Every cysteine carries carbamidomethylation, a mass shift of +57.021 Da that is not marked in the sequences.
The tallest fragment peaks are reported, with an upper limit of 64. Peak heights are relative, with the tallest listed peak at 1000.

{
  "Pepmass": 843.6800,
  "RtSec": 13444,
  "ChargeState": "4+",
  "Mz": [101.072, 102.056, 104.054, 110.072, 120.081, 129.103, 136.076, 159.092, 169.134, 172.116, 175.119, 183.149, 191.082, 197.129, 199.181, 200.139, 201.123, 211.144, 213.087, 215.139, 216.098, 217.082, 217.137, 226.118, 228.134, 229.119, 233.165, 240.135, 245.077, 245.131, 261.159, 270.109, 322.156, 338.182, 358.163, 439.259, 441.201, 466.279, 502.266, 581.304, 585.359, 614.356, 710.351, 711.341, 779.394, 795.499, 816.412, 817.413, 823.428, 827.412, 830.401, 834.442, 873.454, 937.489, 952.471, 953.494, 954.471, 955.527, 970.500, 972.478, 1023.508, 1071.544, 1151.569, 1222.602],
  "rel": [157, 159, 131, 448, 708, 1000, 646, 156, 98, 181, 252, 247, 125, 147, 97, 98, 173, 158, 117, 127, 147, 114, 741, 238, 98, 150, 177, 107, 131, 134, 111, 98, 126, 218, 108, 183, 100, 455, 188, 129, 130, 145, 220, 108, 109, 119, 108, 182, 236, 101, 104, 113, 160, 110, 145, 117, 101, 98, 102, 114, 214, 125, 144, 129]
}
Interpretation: MIDELNKQVSELSQLYKEAQAELEDYRK selected as M+1 - 0.90
Mods: none
Molecular formula: C146H236N38O51S
Theoretical neutral mass: 3369.6762 Da
Share of listed intensity explained: 42%
Bond coverage: 11 of 27
Measured neutral mass: 3370.691 Da (M+1 peak)
Order not fixed by the main ion series: M1-I2, D3-Q8, S10-E18, Y26-K28
Matched peaks:
mz,ion
101.072,Q immonium
102.056,E immonium
104.054,M immonium
129.103,y(1)-H2O
136.076,Y immonium
217.137,a(2)
245.131,b(2)
358.163,internal-IDE
466.279,y(3)
581.304,y(4)
710.351,y(5)
823.428,y(6)
952.471,y(7)
954.471,b(8)-H2O
972.478,b(8)
1023.508,y(8)
1071.544,b(9)
1151.569,y(9)
1222.602,y(10)

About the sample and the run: The specimen is from Homo sapiens. Recorded for this sample: material: fibroblast cells; treatment: interleukin 1-beta; extract: nuclear protein fraction; method: data-dependent LC-MS/MS, Q Exactive, label-free. Peptides were generated by digestion with trypsin. Which fragmentation method? HCD.